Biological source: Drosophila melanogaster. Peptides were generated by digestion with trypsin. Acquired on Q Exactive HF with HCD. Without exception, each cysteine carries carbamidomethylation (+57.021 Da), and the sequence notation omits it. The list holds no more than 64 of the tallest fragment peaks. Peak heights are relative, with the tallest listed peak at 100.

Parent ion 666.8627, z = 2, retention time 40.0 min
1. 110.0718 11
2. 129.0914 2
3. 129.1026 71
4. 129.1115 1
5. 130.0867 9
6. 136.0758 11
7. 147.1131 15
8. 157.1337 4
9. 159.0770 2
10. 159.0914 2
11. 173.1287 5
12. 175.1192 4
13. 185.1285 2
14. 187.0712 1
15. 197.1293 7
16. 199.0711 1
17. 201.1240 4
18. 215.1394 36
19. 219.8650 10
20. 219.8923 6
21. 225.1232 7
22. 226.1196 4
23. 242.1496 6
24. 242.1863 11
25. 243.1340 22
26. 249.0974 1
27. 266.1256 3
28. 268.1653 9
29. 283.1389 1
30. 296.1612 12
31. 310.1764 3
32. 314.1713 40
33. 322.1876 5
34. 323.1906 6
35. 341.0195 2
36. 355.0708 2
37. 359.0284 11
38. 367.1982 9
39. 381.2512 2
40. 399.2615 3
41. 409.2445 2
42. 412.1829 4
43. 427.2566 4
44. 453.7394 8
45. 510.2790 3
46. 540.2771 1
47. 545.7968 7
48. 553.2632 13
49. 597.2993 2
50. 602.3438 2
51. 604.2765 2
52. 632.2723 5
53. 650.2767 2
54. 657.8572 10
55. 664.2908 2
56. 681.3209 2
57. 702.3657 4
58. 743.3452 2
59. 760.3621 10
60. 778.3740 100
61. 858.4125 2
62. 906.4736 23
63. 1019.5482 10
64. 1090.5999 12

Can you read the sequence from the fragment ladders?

The neutral mass calculated from the precursor m/z 666.8627 and charge 2+ is 1331.711 Da.

The y ions, taken from the C-terminus, build up from water plus a proton (19.018):
y1 147.1131: +128.0953 = K
y2 310.1764: +163.0633 = Y
y3 367.1982: +57.0218 = G
y(n) 553.2632: +186.0650 = possibly W, or A + D, or E + G
y(n) 681.3209: +128.0577 = Q
y(n) 778.3740: +97.0531 = P
y(n) 906.4736: +128.0996 = K
y(n) 1019.5482: +113.0746 = L/I
y(n) 1090.5999: +71.0517 = A
Delta mass, final y ion to intact peptide (MH+): 242.12 = possibly E + L/I, or K + N, or N + Q

From a start of one proton (1.007), the b ions read from the N-terminal end:
b2 243.1340: +242.1267 = possibly E + L/I, or K + N
b3 314.1713: +71.0373 = A
b4 427.2566: +113.0853 = L/I

Result: (242.1267 Da)ALKPQ(186.0650 Da)GYK, incomplete where a mass is shown. Read L as L or I.

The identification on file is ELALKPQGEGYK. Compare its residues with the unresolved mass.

EL accounts for the 242.1267 gap (calc. 242.127).
GE accounts for the 186.0650 gap (calc. 186.064).
Calculated mass 1331.709 Da; observed 1331.711 Da.

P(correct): 99%
Assignments: 778.3740: y7 | 129.1026: y1-H2O | 314.1713: b3 | 215.1394: a2 | 906.4736: y8 | 243.1340: b2 | 147.1131: y1 | 553.2632: y5 | 296.1612: b3-H2O | 1090.5999: y10 | 136.0758: immonium Y | 242.1863: internal LK | 657.8572: prec-H2O++ | 760.3621: y7-H2O | 1019.5482: y9 | 367.1982: y3 | 130.0867: y1-NH3 | 453.7394: y8++ | 225.1232: b2-H2O | 545.7968: y10++ | 632.2723: internal PQGEGY | 427.2566: b4 | 226.1196: internal PQ | 157.1337: internal LA-CO | 412.1829: internal PQGE | 310.1764: y2 | 399.2615: a4 | 510.2790: y9++ | 602.3438: y11++ | 681.3209: y6 | 185.1285: internal LA | 664.2908: y6-NH3 | 159.0770: internal GE-CO | 409.2445: b4-H2O | 187.0712: internal GE | 283.1389: internal PQG